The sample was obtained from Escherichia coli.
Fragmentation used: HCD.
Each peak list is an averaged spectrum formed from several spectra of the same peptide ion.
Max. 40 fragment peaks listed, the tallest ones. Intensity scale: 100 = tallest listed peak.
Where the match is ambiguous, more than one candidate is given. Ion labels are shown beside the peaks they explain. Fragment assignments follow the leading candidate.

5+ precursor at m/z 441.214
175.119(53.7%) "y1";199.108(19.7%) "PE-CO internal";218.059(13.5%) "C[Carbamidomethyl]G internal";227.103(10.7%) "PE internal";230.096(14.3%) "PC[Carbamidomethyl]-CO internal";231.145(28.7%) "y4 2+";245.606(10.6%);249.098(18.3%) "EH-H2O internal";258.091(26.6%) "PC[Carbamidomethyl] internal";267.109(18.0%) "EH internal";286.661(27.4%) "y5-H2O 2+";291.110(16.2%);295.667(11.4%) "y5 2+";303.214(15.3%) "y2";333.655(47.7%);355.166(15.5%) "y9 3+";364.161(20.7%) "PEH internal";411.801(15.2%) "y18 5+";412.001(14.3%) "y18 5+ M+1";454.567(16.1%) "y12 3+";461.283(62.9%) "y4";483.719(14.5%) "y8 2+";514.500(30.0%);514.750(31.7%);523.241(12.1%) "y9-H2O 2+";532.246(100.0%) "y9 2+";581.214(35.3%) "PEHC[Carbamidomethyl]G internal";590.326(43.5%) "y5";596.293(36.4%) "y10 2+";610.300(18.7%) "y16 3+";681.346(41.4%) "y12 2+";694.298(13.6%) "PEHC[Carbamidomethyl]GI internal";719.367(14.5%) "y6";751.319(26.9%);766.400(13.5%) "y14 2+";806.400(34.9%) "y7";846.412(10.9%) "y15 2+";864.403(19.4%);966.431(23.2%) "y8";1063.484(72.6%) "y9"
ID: FPEHC[Carbamidomethyl]GIGIKPC[Carbamidomethyl]SEEGTKR, very high, 99%
Mods: carbamidomethylation on C5 and carbamidomethylation on C12 | Intensity explained: 83% | Order not fixed by the main ion series: P2-E3, G6-I7, G8-I9, G16-T17